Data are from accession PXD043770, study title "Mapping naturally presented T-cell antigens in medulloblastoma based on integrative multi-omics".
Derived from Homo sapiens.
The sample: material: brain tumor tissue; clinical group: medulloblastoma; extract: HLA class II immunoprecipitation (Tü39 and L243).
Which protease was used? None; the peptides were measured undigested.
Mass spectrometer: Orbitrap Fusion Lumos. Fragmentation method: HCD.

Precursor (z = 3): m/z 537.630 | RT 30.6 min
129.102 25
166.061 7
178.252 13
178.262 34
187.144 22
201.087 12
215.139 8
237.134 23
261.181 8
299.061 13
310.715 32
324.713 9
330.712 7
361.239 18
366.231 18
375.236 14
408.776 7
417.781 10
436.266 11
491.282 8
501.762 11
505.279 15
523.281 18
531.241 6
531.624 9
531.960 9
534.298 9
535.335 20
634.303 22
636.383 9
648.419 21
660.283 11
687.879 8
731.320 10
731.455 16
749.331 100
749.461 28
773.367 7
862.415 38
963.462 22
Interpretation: VHKAVLTIDEKGTEA
Probability correct: 99%
Close rivals: none
Modifications: none
Theoretical neutral mass: 1609.8675 Da
Share of listed intensity explained: 61%
Protein match: Alpha-1-antitrypsin (SERPINA1, P01009)
Location: 357-371
Organism: Homo sapiens
Observed mass: 1609.868 Da
Order not shown by the fragments: V1-H2, K3-A4, E10-A15
Annotation: 634.303 -> y6 | 749.331 -> y7 | 862.415 -> y8 | 963.462 -> y9 | 687.879 -> y13^2 | 237.134 -> b2 | 436.266 -> b4 | 535.335 -> b5 | 648.419 -> b6 | 324.713 -> b6^2 | 749.461 -> b7 | 375.236 -> b7^2 | 201.087 -> y2-H2O | 731.320 -> y7-H2O | 731.455 -> b7-H2O | 366.231 -> b7-H2O^2 | 531.624 -> p-H2O^3 | 187.144 -> internal LT-CO | 215.139 -> internal LT | 531.960 -> p-H2O^3 isotope